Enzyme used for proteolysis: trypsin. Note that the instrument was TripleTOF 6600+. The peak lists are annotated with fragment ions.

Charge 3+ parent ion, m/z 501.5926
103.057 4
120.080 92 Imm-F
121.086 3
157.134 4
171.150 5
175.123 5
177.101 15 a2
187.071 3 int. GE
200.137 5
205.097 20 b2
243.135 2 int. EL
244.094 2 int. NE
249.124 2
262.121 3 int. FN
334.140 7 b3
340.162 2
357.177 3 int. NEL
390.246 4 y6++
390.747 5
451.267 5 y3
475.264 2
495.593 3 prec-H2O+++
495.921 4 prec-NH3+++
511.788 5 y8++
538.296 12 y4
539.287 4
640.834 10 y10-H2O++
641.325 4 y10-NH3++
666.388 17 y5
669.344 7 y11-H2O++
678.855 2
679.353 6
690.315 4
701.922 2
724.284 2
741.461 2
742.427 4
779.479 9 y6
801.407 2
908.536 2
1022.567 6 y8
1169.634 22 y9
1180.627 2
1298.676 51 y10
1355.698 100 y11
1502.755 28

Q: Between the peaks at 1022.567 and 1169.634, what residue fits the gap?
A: A difference of 147.067 is observed; it matches phenylalanine (F), residue mass 147.068.

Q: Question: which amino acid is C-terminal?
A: Arginine [R].

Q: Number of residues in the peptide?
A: The peptide has 12 residues.

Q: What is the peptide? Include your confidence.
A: FGEFNELKSYLR (99%)

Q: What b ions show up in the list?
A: b2 and b3.

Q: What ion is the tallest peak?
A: The peak at m/z 1355.698 is y11: the last 11 residues (GEFNELKSYLR), charge 1+.